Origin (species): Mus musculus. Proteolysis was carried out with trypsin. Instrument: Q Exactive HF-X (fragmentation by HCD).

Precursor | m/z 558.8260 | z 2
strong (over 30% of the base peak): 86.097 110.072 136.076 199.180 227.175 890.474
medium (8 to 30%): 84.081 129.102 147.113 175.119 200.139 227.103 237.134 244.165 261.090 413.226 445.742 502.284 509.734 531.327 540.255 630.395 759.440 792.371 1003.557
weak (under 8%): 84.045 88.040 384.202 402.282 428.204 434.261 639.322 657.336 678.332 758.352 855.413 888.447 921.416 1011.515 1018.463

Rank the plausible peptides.
ILMEVEKVR
Assignment confidence: 99%

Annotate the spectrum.
175.12: y1, 402.28: y3, 531.33: y4, 630.40: y5, 759.44: y6, 890.47: y7, 445.74: y7(2+), 1003.56: y8, 502.28: y8(2+), 227.18: b2, 413.23: b7-18(2+), 199.18: a2, 261.09: internal-ME, 84.05: imm E-18, 84.08: imm K-17, 86.10: imm L/I
Looks chimeric with: VHFSSVPENEDSSLK/3 at m/z 558.94, with 147.11: y1, 237.13: b2, 384.20: b3, 434.26: y4, 657.34: b6, 678.33: y6, 792.37: y7, 921.42: y8, 1018.46: y9